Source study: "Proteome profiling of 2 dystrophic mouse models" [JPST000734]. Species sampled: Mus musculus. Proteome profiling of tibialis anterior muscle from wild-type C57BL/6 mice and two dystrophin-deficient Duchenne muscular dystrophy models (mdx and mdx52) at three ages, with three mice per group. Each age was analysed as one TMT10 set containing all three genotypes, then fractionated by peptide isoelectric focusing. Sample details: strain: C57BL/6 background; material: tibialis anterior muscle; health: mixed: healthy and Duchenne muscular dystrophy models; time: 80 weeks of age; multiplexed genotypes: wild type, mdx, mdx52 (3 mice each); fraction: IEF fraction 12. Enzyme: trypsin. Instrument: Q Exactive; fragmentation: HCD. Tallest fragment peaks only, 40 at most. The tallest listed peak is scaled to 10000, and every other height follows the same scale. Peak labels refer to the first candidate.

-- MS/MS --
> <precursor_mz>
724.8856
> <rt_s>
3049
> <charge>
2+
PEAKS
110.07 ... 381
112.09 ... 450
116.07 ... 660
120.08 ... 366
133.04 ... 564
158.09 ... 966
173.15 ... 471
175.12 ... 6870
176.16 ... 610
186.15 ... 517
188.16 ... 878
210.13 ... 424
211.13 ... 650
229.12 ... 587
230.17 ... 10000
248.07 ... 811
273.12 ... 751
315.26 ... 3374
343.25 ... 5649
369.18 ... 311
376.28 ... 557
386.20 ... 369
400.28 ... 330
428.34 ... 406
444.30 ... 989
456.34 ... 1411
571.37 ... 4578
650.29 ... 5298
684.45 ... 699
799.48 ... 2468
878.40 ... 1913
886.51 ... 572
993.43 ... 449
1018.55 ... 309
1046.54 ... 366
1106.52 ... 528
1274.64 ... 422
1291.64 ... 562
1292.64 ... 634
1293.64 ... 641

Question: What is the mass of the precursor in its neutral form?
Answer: The expression (m/z − 1.00728) × 2 evaluates to 1447.757 Da.

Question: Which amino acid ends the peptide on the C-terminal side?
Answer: Arginine, written R.

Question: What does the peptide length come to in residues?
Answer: Length: 10 residues.

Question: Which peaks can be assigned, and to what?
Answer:
175.12 → y1
650.29 → y5
878.40 → y7
993.43 → y8
1106.52 → y9
343.25 → b1
456.34 → b2
571.37 → b3
684.45 → b4
799.48 → b5
886.51 → b6
1046.54 → b7
1274.64 → b9
158.09 → y1-NH3
273.12 → y2-NH3
386.20 → y3-NH3
315.26 → a1
428.34 → a2
1018.55 → a7
229.12 → internal ID
248.07 → internal SC(cam)
112.09 → immonium R-NH3
133.04 → immonium C(cam)
230.17 → tag ion

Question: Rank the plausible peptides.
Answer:
- (tmt)-LIDLDSC(cam)IDR (99%)

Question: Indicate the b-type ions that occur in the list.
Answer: b1, b2, b3, b4, b5, b6, b7 and b9.

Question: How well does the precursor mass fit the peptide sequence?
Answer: Since the calculated m/z is 724.8845, the error works out to +1.6 ppm.

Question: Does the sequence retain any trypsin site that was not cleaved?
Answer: None were missed.

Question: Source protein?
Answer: Bis(5'-adenosyl)-triphosphatase enpp4 (Enpp4, Q8BTJ4), residues 251 to 260.